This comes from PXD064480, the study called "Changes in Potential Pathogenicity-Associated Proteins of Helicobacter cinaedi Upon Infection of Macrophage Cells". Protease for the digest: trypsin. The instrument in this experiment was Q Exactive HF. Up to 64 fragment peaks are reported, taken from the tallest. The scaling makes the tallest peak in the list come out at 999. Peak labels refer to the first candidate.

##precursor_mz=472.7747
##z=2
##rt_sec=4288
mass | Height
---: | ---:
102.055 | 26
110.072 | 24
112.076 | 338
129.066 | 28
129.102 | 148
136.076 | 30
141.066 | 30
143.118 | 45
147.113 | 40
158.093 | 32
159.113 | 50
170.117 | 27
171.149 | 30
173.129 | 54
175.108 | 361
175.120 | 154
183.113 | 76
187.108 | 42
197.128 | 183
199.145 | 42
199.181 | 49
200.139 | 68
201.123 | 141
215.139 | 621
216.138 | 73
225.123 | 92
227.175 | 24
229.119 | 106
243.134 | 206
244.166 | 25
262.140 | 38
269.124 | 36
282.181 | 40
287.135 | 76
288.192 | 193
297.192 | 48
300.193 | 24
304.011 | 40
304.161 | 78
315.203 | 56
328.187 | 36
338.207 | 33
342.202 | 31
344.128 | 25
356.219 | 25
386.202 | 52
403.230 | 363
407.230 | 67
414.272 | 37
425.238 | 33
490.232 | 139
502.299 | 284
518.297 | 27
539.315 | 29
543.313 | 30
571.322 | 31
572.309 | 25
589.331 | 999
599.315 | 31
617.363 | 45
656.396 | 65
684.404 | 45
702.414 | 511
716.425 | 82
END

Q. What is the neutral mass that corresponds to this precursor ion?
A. With 1.00728 as the proton mass, (m/z − 1.00728) × 2 = 943.535 Da.

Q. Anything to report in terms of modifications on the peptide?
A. No, nothing to report.

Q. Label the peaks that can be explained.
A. {"102.055": "a1", "158.093": "y1-NH3", "159.113": "int(SV-CO)", "171.149": "int(VV-CO)", "173.129": "int(LS-CO)", "175.120": "y1", "183.113": "int(LS-H2O)", "187.108": "int(SV)", "199.145": "int(VV)", "199.181": "int(LL-CO)", "201.123": "int(LS)", "215.139": "a2", "225.123": "b2-H2O", "227.175": "int(LL)", "229.119": "int(VE)", "243.134": "b2", "282.181": "int(LSV-H2O)", "287.135": "y2-NH3", "300.193": "int(LSV)", "304.161": "y2", "328.187": "int(VVE)", "338.207": "b3-H2O", "356.219": "b3", "386.202": "y3-NH3", "403.230": "y3", "425.238": "b4-H2O", "502.299": "y4", "571.322": "y5-H2O", "572.309": "y5-NH3", "589.331": "y5", "684.404": "y6-H2O", "702.414": "y6"}

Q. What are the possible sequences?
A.
- ELLSVVER (99%)

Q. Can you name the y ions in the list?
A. y1, y2, y3, y4, y5 and y6.

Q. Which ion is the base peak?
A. m/z 589.331 corresponds to y5, i.e. the last 5 residues (SVVER), charge 1+.

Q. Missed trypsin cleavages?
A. There are none.

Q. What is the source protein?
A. Transcriptional activator (flgR, A0AAI8MMB7), residues 360 to 367.